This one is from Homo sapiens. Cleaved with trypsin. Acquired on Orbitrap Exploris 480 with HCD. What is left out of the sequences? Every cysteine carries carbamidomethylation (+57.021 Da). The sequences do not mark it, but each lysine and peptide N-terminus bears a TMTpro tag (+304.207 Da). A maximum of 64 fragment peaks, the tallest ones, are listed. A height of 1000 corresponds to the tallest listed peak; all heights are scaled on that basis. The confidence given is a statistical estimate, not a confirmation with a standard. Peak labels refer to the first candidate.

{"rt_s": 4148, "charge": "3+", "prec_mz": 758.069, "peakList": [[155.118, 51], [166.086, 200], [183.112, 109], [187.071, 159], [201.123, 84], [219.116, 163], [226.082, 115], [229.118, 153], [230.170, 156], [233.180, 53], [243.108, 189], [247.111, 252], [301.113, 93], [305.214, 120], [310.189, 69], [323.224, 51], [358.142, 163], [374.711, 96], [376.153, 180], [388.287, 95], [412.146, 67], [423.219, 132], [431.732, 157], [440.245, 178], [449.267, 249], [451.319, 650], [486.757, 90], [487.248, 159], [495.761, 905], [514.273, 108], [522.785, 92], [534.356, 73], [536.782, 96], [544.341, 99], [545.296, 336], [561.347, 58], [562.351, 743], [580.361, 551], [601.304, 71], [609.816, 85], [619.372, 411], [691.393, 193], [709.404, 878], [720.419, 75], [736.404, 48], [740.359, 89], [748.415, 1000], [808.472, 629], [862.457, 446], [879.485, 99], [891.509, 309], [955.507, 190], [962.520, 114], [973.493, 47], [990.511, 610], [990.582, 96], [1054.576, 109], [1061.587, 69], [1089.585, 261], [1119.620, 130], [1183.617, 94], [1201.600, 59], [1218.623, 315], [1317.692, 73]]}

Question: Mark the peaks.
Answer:
| m/z | ion |
|---|---|
| 451.32 | y_1 |
| 580.36 | y_2 |
| 709.40 | y_3 |
| 808.47 | y_4 |
| 955.51 | y_5 |
| 1054.58 | y_6 |
| 1183.62 | y_7 |
| 449.27 | b_2 |
| 562.35 | b_3 |
| 619.37 | b_4 |
| 748.42 | b_5 |
| 862.46 | b_6 |
| 990.51 | b_7 |
| 1089.59 | b_8 |
| 1218.62 | b_9 |
| 1317.69 | b_10 |
| 691.39 | y_3-18 |
| 891.51 | y_5-64 |
| 990.58 | y_6-64 |
| 1119.62 | y_7-64 |
| 544.34 | b_3-18 |
| 973.49 | b_7-17 |
| 1201.60 | b_9-17 |
| 534.36 | a_3 |
| 720.42 | a_5 |
| 962.52 | a_7 |
| 1061.59 | a_8 |
| 183.11 | internal SI-18 |
| 187.07 | internal GE |
| 201.12 | internal SI |
| 219.12 | internal VM[Oxidation]-28 |
| 229.12 | internal VE |
| 243.11 | internal NQ |
| 247.11 | internal VM[Oxidation] |
| 301.11 | internal GEN |
| 358.14 | internal EVM[Oxidation]-18 |
| 376.15 | internal EVM[Oxidation] |
| 305.21 | whole tag |

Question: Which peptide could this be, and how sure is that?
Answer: GSIGENQVEVM[Oxidation]VEEK, firm